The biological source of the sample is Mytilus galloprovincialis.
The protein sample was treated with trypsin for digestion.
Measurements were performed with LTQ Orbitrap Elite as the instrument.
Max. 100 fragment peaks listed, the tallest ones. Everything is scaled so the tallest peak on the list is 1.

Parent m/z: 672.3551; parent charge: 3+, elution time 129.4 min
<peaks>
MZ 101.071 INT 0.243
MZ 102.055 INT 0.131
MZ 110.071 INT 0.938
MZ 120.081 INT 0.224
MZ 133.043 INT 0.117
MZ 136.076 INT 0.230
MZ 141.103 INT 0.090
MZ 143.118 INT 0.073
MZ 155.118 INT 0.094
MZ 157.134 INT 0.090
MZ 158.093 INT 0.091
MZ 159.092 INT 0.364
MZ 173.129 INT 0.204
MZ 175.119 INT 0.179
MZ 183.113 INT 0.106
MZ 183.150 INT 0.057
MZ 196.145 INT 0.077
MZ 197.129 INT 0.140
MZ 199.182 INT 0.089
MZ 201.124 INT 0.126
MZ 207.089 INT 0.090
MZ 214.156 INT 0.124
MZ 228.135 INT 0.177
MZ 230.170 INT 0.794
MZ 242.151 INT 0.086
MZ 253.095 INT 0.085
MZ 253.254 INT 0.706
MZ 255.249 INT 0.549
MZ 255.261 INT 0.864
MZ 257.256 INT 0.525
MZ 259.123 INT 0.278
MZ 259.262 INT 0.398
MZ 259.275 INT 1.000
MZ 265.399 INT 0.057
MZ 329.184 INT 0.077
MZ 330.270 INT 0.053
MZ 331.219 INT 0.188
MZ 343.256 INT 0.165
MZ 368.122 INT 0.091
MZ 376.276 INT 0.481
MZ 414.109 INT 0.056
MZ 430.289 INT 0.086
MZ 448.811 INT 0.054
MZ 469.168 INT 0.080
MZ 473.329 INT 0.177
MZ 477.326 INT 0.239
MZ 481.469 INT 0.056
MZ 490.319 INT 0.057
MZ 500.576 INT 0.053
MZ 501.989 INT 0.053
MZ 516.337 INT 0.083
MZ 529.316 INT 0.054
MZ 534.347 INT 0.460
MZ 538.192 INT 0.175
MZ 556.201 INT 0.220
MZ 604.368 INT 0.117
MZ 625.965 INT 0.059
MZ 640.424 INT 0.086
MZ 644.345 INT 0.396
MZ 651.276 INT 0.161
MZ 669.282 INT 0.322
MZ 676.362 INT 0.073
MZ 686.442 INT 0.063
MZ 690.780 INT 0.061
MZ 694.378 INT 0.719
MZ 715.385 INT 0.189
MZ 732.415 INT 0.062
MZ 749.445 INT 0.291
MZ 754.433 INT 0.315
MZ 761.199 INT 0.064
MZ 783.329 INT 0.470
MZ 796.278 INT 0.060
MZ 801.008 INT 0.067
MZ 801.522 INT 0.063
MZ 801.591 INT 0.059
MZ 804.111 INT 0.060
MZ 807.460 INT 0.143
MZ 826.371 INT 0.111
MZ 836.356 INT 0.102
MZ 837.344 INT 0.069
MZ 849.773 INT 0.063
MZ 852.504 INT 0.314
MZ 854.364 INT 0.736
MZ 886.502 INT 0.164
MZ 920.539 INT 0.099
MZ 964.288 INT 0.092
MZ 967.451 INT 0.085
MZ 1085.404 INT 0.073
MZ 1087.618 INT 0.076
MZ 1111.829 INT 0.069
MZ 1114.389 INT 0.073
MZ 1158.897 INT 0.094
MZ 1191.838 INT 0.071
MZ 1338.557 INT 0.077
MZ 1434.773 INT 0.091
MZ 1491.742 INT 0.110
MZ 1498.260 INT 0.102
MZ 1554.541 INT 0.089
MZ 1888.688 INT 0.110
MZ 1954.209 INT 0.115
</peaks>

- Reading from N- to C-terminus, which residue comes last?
  The residue is lysine (K).

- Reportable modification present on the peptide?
  Yes, this peptide has carbamidomethylation on C13 and a TMT 6/10/11-plex tag on K16.

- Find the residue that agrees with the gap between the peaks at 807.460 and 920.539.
  The step is 113.079; leucine or isoleucine (L/I) has residue mass 113.084 and matches it.

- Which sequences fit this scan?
  HDDTSLNAIQLLC(+57.02)GTK(+229.16)
Estimated confidence: very strong, 99%

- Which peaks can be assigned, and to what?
  imm(H) (110.071), whole tag (230.170), b8 (854.364), y4 (694.378), y1 (376.276), b7 (783.329), y3 (534.347), b6 (669.282), imm(Q) (101.071), y2 (477.326), b5 (556.201), b5-H2O (538.192), b6-H2O (651.276), y5 (807.460), imm(C(cam)) (133.043), a8 (826.371), b8-H2O (836.356), y6 (920.539), b3 (368.122), b2 (253.095), b9 (967.451), y3-H2O (516.337), b4 (469.168), y4-H2O (676.362), b8-NH3 (837.344)

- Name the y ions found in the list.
  y1, y2, y3, y4, y5 and y6.